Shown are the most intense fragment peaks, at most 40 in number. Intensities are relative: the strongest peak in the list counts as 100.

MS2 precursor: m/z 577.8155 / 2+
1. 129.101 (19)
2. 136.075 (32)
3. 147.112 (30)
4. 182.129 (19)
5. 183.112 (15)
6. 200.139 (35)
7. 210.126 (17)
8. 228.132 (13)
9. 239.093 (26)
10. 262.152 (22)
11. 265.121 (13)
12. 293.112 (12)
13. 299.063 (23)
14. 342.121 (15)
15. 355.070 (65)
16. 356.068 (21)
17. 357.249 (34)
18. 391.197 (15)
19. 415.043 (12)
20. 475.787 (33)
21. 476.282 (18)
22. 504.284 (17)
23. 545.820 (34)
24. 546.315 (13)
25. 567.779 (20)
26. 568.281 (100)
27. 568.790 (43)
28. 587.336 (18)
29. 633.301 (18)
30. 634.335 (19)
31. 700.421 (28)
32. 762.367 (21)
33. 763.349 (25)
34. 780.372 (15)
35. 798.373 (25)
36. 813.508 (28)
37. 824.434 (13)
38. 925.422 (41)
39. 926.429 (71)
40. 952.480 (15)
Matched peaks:
m/z 147.112: y1 +K
m/z 357.249: y3 +PL
m/z 587.336: y5 +TE
m/z 700.421: y6 +L
m/z 813.508: y7 +L
m/z 475.787: y8++ +H
m/z 342.121: b3 +M[Oxidation]GH
m/z 568.281: b5 +LL
m/z 798.373: b7 +TE
m/z 129.101: y1-H2O
m/z 780.372: b7-H2O
Top hit: M[Oxidation]GHLLTEPLK - 99%
Modifications: oxidation on M1; Share of listed intensity explained: 33%; Cleavages seen: 6 of 9; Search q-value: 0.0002

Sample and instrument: The sample: organism: Saccharomyces cerevisiae. Protein digestion was performed with trypsin. Fragmentation technique: HCD.